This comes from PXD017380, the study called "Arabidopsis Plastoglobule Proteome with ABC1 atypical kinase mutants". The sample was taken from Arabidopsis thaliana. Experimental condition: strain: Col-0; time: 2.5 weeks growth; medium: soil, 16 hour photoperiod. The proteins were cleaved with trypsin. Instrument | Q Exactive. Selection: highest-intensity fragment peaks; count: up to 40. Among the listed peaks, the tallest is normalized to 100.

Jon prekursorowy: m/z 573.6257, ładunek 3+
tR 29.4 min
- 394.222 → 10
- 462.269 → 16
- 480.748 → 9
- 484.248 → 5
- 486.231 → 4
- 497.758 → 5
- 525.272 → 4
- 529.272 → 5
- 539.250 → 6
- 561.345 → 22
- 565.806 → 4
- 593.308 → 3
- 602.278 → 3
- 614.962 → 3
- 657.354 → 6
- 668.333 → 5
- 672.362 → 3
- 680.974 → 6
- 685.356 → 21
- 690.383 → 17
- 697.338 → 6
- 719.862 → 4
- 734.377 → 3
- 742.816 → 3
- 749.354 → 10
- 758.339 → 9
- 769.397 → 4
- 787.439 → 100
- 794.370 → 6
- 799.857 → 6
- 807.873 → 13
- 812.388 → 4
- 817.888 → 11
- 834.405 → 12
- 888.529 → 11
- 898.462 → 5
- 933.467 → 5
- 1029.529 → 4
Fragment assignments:
787.439 → y7
561.345 → y5
690.383 → y6
462.269 → y4
394.222 → y7++
898.462 → y8-NH3
1029.529 → y9
672.362 → y6-H2O
Peptide call: TTLGSTENQPEVSISR
Probability: 90%
Mods: none | Chemical formula: C70H119N21O29 | Theoretical neutral mass: 1717.8483 Da | Intensity explained: 48% | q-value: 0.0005 | Observed mass: 1717.855 Da